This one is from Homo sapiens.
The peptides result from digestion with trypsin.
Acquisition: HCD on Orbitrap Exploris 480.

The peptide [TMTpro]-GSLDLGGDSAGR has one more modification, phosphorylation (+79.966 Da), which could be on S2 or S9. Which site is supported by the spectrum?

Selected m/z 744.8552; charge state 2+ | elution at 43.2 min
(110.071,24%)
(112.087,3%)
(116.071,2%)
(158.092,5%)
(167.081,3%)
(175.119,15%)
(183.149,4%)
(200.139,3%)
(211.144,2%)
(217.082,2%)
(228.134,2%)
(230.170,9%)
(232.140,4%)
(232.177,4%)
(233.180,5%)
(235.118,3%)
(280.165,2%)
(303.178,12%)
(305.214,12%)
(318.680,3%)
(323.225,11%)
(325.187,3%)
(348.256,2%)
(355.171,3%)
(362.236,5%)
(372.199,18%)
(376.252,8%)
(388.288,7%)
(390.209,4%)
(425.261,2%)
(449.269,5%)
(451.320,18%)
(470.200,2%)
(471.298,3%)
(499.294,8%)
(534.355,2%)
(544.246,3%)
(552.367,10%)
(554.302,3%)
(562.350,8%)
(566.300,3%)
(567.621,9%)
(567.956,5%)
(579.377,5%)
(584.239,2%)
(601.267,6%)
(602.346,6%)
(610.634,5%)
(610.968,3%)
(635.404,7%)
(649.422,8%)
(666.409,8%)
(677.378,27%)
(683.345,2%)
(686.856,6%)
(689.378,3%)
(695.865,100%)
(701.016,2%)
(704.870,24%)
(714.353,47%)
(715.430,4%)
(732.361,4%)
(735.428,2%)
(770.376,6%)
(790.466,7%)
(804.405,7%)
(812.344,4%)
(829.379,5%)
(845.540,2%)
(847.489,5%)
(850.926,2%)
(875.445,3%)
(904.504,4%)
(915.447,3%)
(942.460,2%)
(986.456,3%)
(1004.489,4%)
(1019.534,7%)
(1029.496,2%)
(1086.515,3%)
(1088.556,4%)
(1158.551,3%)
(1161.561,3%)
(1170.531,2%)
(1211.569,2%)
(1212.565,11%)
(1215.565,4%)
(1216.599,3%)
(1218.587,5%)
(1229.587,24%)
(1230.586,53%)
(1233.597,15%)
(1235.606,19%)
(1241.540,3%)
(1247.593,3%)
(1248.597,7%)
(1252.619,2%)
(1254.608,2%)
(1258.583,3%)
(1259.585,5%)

It is on S9, making the peptide [TMTpro]-GSLDLGGDS[Phospho]AGR. Checked against b3 at 562.350, b4 at 677.378 and b8 at 1019.534: S9 fits, no fit for S2.

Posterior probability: 0.99
Assigned peaks:
y1 175.12
y2 232.14
y3 303.18
b1 362.24
b2 449.27
b3 562.35
b4 677.38
b5 790.47
b6 847.49
b7 904.50
b8 1019.53
y1-NH3 158.09
y4-H3PO4 372.20
y6-H3PO4 544.25
y7-H3PO4 601.27
y8-H3PO4 714.35
y9-H3PO4 829.38
y10-H3PO4 942.46
y11-H3PO4 1029.50
b9-H3PO4 1088.56
a3 534.36
prec-H3PO4^2+ 695.87
int LGG 228.13
imm R-NH3 112.09
intact tag 305.21